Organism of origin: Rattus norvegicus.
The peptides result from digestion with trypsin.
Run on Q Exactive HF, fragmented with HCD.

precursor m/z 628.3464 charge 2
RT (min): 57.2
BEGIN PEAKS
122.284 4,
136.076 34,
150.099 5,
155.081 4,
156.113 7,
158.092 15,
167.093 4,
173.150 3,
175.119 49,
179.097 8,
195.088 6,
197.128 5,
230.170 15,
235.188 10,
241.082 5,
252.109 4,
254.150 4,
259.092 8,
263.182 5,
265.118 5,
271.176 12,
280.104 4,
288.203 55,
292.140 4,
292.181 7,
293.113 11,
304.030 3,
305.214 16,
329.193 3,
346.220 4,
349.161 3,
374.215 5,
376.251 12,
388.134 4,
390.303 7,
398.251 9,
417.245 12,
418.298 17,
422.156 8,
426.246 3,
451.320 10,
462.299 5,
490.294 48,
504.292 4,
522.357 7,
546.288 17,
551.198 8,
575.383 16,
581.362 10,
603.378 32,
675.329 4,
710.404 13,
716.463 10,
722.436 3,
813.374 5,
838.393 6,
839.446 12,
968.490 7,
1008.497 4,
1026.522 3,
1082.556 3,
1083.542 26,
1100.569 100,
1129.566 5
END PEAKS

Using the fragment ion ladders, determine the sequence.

The 2+ precursor ion, m/z 628.3464, has neutral mass 1254.678 Da.

y series from the C-terminal end, starting value H2O + H+ (19.018):
y1 175.119: +156.101 = R
y2 288.203: +113.084 = L/I
y3 417.245: +129.042 = E
y4 546.288: +129.043 = E
y5 675.329: +129.041 = E
y6 838.393: +163.064 = Y
End of the y ladder to MH+: 417.29 = L/I with the terminal +304.21

b ladder as read from the N-terminus, with a proton (1.007) as the base:
b1 418.298: +417.291 = L/I with the terminal +304.21
b2 581.362: +163.064 = Y
b3 710.404: +129.042 = E
b4 839.446: +129.042 = E
b5 968.490: +129.044 = E
Interval from the last b ion to the full peptide (MH+ less H2O): 269.18 = a gap that fits L/I + R (order open)

The matched peptide is (tmtpro)-LYEEEIR, calculated mass 1254.678 Da. The steps do not tell L from I, so the letters chosen there are not shown by the ladders.

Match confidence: 0.99
Annotation: 175.119 = y1; 288.203 = y2; 417.245 = y3; 546.288 = y4; 675.329 = y5; 838.393 = y6; 418.298 = b1; 581.362 = b2; 710.404 = b3; 839.446 = b4; 968.490 = b5; 158.092 = y1-NH3; 271.176 = y2-NH3; 390.303 = a1; 388.134 = int(EEE); 422.156 = int(YEE); 551.198 = int(YEEE); 136.076 = Imm-Y; 305.214 = cleaved tag